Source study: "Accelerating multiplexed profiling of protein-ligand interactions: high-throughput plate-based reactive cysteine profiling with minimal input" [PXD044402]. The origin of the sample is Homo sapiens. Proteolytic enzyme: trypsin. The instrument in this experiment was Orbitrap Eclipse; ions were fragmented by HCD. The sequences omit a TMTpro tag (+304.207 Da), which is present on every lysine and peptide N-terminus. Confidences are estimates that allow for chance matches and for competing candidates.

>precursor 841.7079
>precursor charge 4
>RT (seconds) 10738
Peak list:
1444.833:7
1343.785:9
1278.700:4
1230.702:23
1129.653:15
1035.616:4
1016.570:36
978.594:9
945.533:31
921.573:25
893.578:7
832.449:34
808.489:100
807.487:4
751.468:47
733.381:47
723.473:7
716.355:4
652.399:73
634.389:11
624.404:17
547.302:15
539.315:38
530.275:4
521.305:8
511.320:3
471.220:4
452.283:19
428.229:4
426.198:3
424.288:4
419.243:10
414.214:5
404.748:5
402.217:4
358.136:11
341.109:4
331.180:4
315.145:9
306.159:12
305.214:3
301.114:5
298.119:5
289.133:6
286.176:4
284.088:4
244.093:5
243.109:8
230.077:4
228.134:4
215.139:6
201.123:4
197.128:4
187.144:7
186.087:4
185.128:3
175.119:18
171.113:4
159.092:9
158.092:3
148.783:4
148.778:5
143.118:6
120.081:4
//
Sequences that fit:
#1 FSLVGIGGQDLNDGNQTLTLALVWQLMR (very high, 99%)
Elemental formula: C144[13C]7H244N38[15N]2O44S; Monoisotopic mass: 3362.7981 Da; Precursor error: +1.3 ppm; Cleavages seen: 21 of 27; Species: Homo sapiens; Order not fixed by the main ion series: Q9-D10, L11-Q16
Peak assignments: {"808.489": "b5", "652.399": "b3", "733.381": "y5", "751.468": "b4", "539.315": "b2", "1016.570": "y8", "832.449": "y6", "945.533": "y7", "921.573": "b6", "1230.702": "y10", "452.283": "b1", "175.119": "y1", "624.404": "a3", "547.302": "y4", "1129.653": "y9", "306.159": "y2", "358.136": "int. GGQD", "634.389": "b3-H2O", "419.243": "y3", "1343.785": "y11", "159.092": "W immonium", "315.145": "int. WQ", "978.594": "b7", "243.109": "int. NQ", "521.305": "b2-H2O", "893.578": "a6", "723.473": "a4", "187.144": "int. TL-CO", "1444.833": "y12", "143.118": "int. GI-CO", "215.139": "int. TL", "289.133": "y2-NH3", "301.114": "int. GQD", "244.093": "int. QD", "414.214": "int. VWQ", "424.288": "a1", "428.229": "int. WQL", "120.081": "F immonium", "402.217": "y3-NH3", "201.123": "int. SL", "716.355": "y5-NH3", "471.220": "int. QDLN", "286.176": "int. TLA", "228.134": "int. LN", "197.128": "int. TL-H2O", "171.113": "int. GI", "1035.616": "b8", "1278.700": "b10", "230.077": "int. ND", "186.087": "int. GQ", "530.275": "y4-NH3", "185.128": "int. LA", "305.214": "tag ion", "158.092": "y1-NH3", "511.320": "a2"}